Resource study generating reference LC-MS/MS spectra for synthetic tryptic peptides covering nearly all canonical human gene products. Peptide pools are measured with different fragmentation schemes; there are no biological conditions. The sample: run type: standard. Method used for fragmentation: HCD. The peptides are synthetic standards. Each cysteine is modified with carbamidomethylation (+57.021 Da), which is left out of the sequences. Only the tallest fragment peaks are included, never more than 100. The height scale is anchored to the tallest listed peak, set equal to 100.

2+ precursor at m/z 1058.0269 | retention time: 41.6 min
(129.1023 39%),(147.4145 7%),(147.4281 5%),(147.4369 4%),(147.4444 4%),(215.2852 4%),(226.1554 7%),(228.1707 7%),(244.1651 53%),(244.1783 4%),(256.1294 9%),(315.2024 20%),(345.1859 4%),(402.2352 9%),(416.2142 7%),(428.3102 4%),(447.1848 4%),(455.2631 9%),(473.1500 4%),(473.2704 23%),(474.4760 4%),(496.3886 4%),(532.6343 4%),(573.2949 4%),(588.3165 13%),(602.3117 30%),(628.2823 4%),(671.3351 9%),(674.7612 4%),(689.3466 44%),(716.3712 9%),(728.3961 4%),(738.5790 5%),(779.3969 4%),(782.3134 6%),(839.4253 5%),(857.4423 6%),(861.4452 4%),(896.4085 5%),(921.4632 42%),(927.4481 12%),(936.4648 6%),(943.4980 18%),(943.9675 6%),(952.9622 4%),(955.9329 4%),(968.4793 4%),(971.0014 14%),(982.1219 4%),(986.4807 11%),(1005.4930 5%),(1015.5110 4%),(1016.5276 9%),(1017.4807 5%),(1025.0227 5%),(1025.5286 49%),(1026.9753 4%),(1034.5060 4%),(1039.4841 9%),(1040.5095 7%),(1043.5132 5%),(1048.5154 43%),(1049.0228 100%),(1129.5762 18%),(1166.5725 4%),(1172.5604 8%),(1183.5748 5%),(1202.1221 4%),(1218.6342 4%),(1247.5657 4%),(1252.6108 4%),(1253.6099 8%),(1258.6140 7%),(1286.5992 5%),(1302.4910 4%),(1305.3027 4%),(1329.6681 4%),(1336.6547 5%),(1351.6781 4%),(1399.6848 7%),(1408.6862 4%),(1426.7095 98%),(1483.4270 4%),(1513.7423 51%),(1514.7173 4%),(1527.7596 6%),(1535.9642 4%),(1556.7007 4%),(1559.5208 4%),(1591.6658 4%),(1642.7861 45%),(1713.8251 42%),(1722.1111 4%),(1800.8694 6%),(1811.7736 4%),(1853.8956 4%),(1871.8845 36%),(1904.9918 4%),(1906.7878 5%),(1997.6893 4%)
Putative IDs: {"SSVKAESPAEWNLQSWAPK": "99%"}
Chemical formula: C95H143N25O30 | Theoretical neutral mass: 2114.0433 Da | Precursor mass error: -1.9 ppm | Bonds covered: 15 of 18 | Measured neutral mass: 2114.039 Da | Order taken from the database: S15-W16, P18-K19
Ion assignments: y1-H2O 129.1023 | y2-H2O 226.1554 | internal-VK 228.1707 | y2 244.1651 | b3-H2O 256.1294 | y3 315.2024 | b4 402.2352 | internal-KAES 416.2142 | b5-H2O 455.2631 | b5 473.2704 | y5 588.3165 | b6 602.3117 | b7-H2O 671.3351 | b7 689.3466 | y6 716.3712 | b9-H2O 839.4253 | b9 857.4423 | y16 2+ 921.4632 | b17-H2O 2+ 927.4481 | y8 943.4980 | b10-H2O 968.4793 | y17 2+ 971.0014 | b10 986.4807 | p-H2O 2+ 1049.0228 | y9 1129.5762 | b11 1172.5604 | y10 1258.6140 | b12 1286.5992 | y11 1329.6681 | b13 1399.6848 | y12-H2O 1408.6862 | y12 1426.7095 | y13 1513.7423 | b14 1527.7596 | y14 1642.7861 | y15 1713.8251 | b16 1800.8694 | b17-H2O 1853.8956 | b17 1871.8845